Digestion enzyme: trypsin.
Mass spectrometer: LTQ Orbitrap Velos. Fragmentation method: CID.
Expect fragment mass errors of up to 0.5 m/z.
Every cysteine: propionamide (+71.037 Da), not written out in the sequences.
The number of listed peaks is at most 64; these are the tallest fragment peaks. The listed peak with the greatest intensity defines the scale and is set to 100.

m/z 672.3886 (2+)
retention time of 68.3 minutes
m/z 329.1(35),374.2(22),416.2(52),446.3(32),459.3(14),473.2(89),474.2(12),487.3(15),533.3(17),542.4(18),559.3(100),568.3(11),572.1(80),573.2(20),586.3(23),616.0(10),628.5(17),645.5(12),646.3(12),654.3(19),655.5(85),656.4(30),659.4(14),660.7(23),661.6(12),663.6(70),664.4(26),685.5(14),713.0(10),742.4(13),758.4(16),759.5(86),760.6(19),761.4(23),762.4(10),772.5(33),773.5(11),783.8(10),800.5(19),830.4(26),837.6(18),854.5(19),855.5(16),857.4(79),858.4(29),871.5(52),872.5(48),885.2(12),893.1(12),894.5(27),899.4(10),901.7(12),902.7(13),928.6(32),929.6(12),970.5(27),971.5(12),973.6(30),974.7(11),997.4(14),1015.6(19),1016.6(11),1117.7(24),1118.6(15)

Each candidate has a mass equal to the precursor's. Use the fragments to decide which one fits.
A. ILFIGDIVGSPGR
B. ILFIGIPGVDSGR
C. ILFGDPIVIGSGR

A: ILFIGDIVGSPGR.

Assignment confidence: almost certain
Peak annotations: 559.3 y11²⁺; 473.2 y5; 572.1 y6; 857.4 y9; 663.6 prec-H2O²⁺; 416.2 y4; 871.5 b8; 329.1 y3; 772.5 b7; 928.6 b9; 858.4 y9 13C; 970.5 y10; 1117.7 y11; 374.2 b3; 573.2 y6 13C; 800.5 y8; 1015.6 b10; 1118.6 y11 13C; 487.3 b4; 659.4 b6; 685.5 y7; 459.3 a4; 971.5 y10 13C; 474.2 y5 13C; 929.6 b9 13C; 773.5 b7 13C; 1016.6 b10 13C; 616.0 y12²⁺